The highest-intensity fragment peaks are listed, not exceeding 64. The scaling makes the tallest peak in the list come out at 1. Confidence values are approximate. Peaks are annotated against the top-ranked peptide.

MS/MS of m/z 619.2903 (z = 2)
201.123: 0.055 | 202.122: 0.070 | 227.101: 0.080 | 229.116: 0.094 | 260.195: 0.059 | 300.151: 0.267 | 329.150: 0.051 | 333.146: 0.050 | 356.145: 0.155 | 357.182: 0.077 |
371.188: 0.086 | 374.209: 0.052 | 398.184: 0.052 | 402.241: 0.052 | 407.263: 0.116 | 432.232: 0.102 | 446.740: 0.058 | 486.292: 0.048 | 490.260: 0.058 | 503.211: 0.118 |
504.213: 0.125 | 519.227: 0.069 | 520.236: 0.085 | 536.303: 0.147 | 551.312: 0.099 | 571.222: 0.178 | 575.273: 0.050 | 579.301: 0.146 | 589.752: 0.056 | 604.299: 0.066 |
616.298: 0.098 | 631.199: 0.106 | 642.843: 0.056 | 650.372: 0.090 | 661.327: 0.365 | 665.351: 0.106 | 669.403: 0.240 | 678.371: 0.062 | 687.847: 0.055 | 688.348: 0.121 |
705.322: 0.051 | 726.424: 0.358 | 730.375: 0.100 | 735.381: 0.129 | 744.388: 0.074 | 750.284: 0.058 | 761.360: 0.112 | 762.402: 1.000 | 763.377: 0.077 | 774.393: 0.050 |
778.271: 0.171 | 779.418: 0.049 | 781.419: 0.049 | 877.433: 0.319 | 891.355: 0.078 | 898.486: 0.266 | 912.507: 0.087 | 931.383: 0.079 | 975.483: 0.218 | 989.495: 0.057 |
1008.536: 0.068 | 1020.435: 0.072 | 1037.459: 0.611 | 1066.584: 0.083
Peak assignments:
- 260.195: y2 +LK
- 407.263: y3 +F
- 536.303: y4 +E
- 665.351: y5 +E
- 762.402: y6 +P
- 877.433: y7 +D
- 1037.459: y8 +C(+57.02)
- 519.227: y8 2+
- 201.123: b2 +TV
- 744.388: y6-H2O
- 1020.435: y8-NH3
- 356.145: internal PEE
- 503.211: internal PEEF
- 616.298: internal PEEFL
Candidates:
  TVC(+57.02)DPEEFLK: 99%
Source protein: Rho guanine nucleotide exchange factor 6 (Arhgef6, Q8K4I3)
Protein positions: 23-32
Precursor neutral mass: 1236.566 Da
Residues whose order the peaks leave open: T1-V2, L9-K10

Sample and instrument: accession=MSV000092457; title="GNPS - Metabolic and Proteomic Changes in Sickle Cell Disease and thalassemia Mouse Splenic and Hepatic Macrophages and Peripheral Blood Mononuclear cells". The sample under study is from Mus musculus. Macrophages isolated from spleen and liver, plus peripheral blood mononuclear cells, from mice; metabolomic and proteomic LC-MS on a timsTOF Pro 2. The sample: material: spleen macrophages; health: beta-thalassemia; genotype: Hbbth3/+ (heterozygous beta1/beta2 globin deletion). Digest: trypsin. Source instrument: timsTOF Pro 2.